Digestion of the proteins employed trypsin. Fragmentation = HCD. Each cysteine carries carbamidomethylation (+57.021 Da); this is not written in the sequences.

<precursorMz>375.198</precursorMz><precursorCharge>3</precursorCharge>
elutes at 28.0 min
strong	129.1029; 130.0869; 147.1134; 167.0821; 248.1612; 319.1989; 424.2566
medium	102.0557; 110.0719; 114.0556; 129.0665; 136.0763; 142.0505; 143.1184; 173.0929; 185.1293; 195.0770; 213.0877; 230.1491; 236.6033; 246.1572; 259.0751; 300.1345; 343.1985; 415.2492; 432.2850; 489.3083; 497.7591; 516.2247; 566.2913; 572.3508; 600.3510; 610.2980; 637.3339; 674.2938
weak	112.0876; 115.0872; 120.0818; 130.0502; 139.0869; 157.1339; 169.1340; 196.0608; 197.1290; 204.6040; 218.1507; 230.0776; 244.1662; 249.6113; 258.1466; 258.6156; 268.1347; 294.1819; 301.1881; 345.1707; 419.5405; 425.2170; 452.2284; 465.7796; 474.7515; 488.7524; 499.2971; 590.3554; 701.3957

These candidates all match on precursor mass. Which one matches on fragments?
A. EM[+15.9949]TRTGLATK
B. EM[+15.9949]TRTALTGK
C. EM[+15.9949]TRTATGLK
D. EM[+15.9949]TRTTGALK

Answer A: EM[+15.9949]TRTGLATK.

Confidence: 0.99
Peak annotations: {"129.1029": "y1-18", "147.1134": "y1", "130.0869": "y1-17", "424.2566": "y8^2", "319.1989": "y3", "248.1612": "y2", "213.0877": "b2-64", "415.2492": "y4-17", "259.0751": "b2-18", "674.2938": "b6-18", "102.0557": "a1", "343.1985": "int(TGLA)", "489.3083": "y5", "230.1491": "y2-18", "432.2850": "y4", "572.3508": "y6-18", "185.1293": "int(LA)", "173.0929": "int(AT)", "516.2247": "b4-18", "590.3554": "y6", "112.0876": "immonium R-17", "157.1339": "int(LA-28)", "258.6156": "b4-18^2", "301.1881": "y3-18"}